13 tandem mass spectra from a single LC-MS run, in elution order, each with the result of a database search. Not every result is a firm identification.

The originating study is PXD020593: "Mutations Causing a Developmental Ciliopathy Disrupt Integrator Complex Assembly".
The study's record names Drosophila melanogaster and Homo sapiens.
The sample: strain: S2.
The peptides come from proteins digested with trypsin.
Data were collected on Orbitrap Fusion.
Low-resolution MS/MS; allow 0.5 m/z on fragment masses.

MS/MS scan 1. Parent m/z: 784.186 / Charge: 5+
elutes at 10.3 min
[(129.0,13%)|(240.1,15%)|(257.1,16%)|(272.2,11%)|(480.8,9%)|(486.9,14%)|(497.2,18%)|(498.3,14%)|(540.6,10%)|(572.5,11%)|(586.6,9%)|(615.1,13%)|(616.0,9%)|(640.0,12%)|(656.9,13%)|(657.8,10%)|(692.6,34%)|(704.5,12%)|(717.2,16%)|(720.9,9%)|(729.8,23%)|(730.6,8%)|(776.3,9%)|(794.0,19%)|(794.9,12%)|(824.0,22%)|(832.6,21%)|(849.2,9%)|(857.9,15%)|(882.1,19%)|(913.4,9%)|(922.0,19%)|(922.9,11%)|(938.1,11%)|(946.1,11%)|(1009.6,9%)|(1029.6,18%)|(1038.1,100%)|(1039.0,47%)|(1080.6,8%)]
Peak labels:
272.2 y2
497.2 y4
1009.6 y8
1080.6 y9
704.5 y12^2
832.6 y14^2
882.1 y15^2
946.1 y16^2
1038.1 y18^2
692.6 y18^3
717.2 b7
729.8 b14^2
794.0 b15^2
857.9 b16^2
922.0 b17^2
615.1 b17^3 or b12^2
Suggested sequence: DASRN(+0.98)GDKQQAGTQQQQPSQVQQQQAAQQQQPKPR
Reliability: 0.85
Intensity explained: 52% | Bond coverage: 13 of 34

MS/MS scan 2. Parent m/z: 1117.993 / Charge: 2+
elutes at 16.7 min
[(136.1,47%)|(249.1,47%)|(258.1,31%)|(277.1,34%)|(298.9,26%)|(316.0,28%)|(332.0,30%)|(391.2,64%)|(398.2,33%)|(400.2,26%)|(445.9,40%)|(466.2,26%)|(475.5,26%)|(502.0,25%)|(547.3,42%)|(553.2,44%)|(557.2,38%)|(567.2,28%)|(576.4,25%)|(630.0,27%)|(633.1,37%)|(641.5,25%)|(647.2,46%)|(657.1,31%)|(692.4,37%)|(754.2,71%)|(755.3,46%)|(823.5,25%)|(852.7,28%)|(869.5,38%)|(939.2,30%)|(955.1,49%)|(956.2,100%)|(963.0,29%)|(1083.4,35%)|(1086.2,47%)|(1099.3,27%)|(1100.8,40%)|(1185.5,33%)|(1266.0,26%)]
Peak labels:
553.2 y5
754.2 y7
869.5 y8
956.2 y9
1185.5 y11
277.1 b2
391.2 b3
249.1 a2
Suggested sequence: YLNNSVANSSTQSN(+0.98)NSGSFDK
Reliability: 0.45
Runners-up: YLNNSVANSSTQSNN(+0.98)SGSFDK [0.25]

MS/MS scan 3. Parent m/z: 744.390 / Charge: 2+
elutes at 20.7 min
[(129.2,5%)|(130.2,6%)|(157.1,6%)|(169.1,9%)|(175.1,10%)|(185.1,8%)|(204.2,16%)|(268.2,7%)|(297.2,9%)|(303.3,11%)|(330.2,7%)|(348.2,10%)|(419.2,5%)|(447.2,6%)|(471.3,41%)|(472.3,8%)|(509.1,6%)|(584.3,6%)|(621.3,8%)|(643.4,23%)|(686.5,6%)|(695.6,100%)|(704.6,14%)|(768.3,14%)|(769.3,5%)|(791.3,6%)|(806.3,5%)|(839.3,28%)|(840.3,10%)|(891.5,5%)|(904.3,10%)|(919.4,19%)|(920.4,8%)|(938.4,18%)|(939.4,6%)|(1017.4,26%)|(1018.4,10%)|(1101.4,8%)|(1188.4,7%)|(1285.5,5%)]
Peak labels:
204.2 y2
303.3 y3
471.3 y5
584.3 y6
768.3 y8
509.1 b5
791.3 b8
904.3 b9
1017.4 b10
130.2 y1-NH3
297.2 b3-H3PO4
806.3 b9-H3PO4
919.4 b10-H3PO4
695.6 p-H3PO4^2
472.3 y5+i
769.3 y8+i
920.4 b10-H3PO4+i
1018.4 b10+i
Suggested sequence: RAS(+79.97)GGPNALLPAVGK
Reliability: 0.95
Intensity explained: 59% | Bond coverage: 7 of 14

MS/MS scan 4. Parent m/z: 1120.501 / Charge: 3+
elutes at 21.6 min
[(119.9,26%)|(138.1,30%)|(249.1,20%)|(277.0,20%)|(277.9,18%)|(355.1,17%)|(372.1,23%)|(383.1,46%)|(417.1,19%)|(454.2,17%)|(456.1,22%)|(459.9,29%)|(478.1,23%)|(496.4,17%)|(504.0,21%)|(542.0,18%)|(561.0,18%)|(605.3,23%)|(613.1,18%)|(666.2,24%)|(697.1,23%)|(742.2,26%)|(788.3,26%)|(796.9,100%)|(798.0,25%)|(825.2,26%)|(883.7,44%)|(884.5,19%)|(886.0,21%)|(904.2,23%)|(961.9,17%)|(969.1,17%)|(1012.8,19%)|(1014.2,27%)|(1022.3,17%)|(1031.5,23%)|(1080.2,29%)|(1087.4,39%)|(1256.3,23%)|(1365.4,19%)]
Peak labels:
454.2 y4
742.2 y7
666.2 y13^2
1012.8 y20^2
1256.3 y26^2
277.0 b2
504.0 b4
1014.2 b21^2
249.1 a2
372.1 b3-H2O or y7^2
119.9 Imm-F
Suggested sequence: FELNSGEAGGNATSAMTNSSTSGSMNISNSHGLK at M+1
Reliability: 0.75
Runners-up: FELNSGEAGGNATSAMTN(+0.98)SSTSGSMNISNSHGLK [0.05]

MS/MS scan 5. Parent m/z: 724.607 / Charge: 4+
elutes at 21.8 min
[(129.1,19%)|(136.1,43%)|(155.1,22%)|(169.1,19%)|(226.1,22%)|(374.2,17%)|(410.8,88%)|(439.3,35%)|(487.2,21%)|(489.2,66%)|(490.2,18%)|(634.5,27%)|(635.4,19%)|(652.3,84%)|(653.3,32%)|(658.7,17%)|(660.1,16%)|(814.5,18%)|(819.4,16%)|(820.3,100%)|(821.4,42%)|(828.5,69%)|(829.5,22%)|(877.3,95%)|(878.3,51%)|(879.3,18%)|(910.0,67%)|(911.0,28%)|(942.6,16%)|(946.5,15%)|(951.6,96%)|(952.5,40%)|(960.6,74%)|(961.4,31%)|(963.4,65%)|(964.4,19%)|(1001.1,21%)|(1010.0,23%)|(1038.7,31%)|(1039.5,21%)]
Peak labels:
489.2 y4
652.3 y5
820.3 y7
410.8 y7^2
877.3 y8
439.3 y8^2
963.4 y17^2
660.1 b6
828.5 b15^2
910.0 b16^2
960.6 b17^2
1010.0 b18^2
1038.7 b19^2
169.1 b2-H2O
226.1 b3-H2O
819.4 b15-H2O^2
951.6 b17-H2O^2
1001.1 b18-H2O^2
136.1 Imm-Y
490.2 y4+i
653.3 y5+i
821.4 y7+i
878.3 y8+i
Suggested sequence: AN(+0.98)GC(+57.02)QKPVNVDRDSLYTVGPAYSLNR
Reliability: 0.50
Runners-up: ANGC(+57.02)QKPVN(+0.98)VDRDSLYTVGPAYSLNR [0.20]; ANGC(+57.02)Q(+0.98)KPVNVDRDSLYTVGPAYSLNR [0.05]

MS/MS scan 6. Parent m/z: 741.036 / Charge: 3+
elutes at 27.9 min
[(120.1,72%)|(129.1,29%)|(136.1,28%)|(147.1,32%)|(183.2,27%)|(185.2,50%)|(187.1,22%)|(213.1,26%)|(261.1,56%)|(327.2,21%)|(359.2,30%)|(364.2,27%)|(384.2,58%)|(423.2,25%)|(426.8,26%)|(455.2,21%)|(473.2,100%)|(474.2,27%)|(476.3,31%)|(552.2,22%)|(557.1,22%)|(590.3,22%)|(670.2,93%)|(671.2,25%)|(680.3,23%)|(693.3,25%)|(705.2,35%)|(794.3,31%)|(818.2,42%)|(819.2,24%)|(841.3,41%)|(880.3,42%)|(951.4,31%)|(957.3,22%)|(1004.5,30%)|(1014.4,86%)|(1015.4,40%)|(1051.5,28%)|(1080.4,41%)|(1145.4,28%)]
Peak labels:
147.1 y1
261.1 y2
473.2 y4
693.3 y6
794.3 y7
213.1 b2
841.3 b8
1051.5 b10
590.3 b11^2
129.1 y1-H2O
455.2 y4-H2O
185.2 a2
120.1 Imm-F
136.1 Imm-Y
474.2 y4+i
Suggested sequence: LVDAFHGTPLQTFTGYPN(+0.98)NK
Reliability: 0.80
Runners-up: LVDAFHGTPLQTFTGYPNN(+0.98)K [0.10]

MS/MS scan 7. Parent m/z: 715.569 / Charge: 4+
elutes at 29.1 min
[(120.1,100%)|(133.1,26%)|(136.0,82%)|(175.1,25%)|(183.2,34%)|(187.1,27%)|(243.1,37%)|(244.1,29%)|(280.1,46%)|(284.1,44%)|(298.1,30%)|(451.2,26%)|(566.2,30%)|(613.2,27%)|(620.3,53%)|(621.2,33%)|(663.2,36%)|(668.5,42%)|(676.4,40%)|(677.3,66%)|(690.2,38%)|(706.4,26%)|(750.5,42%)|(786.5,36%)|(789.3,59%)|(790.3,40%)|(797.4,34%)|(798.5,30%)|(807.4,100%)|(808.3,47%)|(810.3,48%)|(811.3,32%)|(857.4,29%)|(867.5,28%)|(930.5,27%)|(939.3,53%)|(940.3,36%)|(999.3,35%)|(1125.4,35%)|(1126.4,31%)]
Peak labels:
284.1 y2
620.3 y11^2
677.3 y12^2
750.5 y13^2
807.4 y14^2
930.5 y16^2
133.1 b2^2
451.2 b4
999.3 b9
810.3 b14^2
120.1 Imm-F
136.0 Imm-Y
Suggested sequence: YTGEPAGYC(+57.02)FVNFISDDHALDAMHK at M+1
Reliability: 0.90
Intensity explained: 40% | Bond coverage: 8 of 24

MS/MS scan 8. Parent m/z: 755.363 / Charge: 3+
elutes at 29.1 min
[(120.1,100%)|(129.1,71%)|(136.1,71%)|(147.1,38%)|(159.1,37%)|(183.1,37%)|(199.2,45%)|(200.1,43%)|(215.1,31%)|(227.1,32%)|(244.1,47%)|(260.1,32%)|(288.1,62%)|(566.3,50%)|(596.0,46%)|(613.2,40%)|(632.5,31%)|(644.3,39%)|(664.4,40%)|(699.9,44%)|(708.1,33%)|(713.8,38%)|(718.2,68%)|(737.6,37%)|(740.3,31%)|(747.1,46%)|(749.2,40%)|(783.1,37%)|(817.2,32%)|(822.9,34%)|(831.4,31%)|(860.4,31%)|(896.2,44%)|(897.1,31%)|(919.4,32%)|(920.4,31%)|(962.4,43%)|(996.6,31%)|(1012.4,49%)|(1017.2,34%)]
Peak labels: no ion series assigned
Suggested sequence: unidentified

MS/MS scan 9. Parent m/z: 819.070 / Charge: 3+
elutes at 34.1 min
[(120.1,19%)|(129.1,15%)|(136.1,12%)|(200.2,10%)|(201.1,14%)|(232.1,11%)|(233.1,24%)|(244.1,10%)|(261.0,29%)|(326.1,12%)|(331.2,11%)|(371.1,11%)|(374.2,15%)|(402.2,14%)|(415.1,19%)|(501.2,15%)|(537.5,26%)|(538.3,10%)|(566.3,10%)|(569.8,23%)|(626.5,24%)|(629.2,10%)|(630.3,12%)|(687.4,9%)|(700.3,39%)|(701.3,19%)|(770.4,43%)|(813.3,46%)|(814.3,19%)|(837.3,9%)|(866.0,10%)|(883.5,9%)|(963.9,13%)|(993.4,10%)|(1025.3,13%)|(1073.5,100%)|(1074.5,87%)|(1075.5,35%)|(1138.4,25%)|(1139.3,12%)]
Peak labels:
232.1 y2
331.2 y3
402.2 y4
501.2 y5
629.2 y6
700.3 y7
1073.5 y10
537.5 y10^2
415.1 b4
1138.4 b11
569.8 b11^2
626.5 b12^2
136.1 Imm-Y
701.3 y7+i
1139.3 b11+i
Suggested sequence: IGEDPN(+0.98)GEPNNLMPYIAQVAVGR
Reliability: 0.70
Runners-up: IGEDPNGEPNN(+0.98)LMPYIAQVAVGR [0.10]

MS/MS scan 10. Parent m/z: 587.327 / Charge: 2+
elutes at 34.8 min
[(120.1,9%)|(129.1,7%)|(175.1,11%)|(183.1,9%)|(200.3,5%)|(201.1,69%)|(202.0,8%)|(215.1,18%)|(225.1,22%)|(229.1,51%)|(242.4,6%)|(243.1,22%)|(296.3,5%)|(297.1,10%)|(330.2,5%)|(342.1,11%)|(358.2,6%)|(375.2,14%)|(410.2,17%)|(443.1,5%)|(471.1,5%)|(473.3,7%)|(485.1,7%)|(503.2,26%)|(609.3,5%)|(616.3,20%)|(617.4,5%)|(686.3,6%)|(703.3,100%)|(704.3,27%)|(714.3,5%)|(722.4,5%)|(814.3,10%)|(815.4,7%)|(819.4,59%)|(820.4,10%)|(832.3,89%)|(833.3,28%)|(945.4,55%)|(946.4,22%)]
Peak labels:
175.1 y1
375.2 y3
503.2 y4
616.3 y5
703.3 y6
832.3 y7
945.4 y8
473.3 y8^2
229.1 b2
342.1 b3
471.1 b4
358.2 y3-NH3
485.1 y4-H2O
686.3 y6-NH3
814.3 y7-H2O
201.1 a2
443.1 a4
617.4 y5+i
704.3 y6+i
833.3 y7+i
946.4 y8+i
Suggested sequence: N(+0.98)LLESLQSLR
Reliability: 0.98
Intensity explained: 71% | Bond coverage: 7 of 9

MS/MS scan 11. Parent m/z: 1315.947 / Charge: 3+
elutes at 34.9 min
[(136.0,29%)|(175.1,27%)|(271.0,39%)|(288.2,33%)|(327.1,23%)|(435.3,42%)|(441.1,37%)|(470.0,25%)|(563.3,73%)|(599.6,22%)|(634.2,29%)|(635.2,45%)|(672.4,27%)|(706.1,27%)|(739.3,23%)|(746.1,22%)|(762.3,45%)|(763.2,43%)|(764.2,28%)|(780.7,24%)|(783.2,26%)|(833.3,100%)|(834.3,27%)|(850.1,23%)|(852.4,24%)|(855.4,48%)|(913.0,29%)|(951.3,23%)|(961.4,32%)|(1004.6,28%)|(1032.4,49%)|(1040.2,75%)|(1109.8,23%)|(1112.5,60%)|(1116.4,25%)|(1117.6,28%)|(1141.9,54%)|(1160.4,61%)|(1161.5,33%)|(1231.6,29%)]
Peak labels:
175.1 y1
288.2 y2
435.3 y3
563.3 y4
634.2 y5
762.3 y6
833.3 y7
961.4 y8
1032.4 y9
1160.4 y10
1231.6 y11
706.1 b6
850.1 b8
855.4 b15^2
746.1 b7-NH3
136.0 Imm-Y
834.3 y7+i
1161.5 y10+i
Suggested sequence: FLQGPYGSPMFNQNQMYNYYAAQAQAQAQAQFLR at M+1
Reliability: 0.80

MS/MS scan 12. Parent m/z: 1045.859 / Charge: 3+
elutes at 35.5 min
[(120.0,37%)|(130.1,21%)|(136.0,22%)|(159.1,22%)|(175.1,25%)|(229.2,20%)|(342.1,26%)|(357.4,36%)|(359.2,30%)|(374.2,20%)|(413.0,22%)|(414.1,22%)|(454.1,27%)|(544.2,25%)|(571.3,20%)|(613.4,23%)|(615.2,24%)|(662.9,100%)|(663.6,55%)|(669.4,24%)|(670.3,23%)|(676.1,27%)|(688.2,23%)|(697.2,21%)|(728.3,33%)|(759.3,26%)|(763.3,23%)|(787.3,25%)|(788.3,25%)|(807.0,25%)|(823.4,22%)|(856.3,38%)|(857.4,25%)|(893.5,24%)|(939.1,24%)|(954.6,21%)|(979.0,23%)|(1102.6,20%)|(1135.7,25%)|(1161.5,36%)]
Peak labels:
175.1 y1
787.3 y7
662.9 y12^2
229.2 b2
342.1 b3
688.2 b7
759.3 b8
136.0 Imm-Y
Suggested sequence: IDITGTSALPLYVSM(+15.99)C(+57.02)APPEDVPYVVGPR at M+2
Reliability: 0.55

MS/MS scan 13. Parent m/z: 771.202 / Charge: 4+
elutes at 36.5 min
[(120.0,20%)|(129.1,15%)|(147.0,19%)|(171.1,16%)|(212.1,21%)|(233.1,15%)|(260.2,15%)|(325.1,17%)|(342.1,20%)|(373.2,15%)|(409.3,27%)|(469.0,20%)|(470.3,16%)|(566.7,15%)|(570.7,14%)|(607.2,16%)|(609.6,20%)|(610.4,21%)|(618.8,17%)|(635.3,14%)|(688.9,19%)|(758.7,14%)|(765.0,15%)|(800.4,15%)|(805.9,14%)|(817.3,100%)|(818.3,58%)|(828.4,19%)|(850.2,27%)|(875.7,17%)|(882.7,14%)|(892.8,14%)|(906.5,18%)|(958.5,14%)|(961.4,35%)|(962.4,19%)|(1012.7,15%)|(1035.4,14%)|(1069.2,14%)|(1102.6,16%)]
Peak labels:
147.0 y1
607.2 y5
817.3 y7
409.3 y7^2
635.3 y11^2
805.9 y14^2
171.1 b2
850.2 b15^2
906.5 b16^2
129.1 y1-H2O
800.4 y7-NH3 or b14^2
120.0 Imm-F
818.3 y7+i
Suggested sequence: IGVYNSLKLILEKQVIPNLQPLFESPK at M+1
Reliability: 0.90
Intensity explained: 44% | Bond coverage: 7 of 26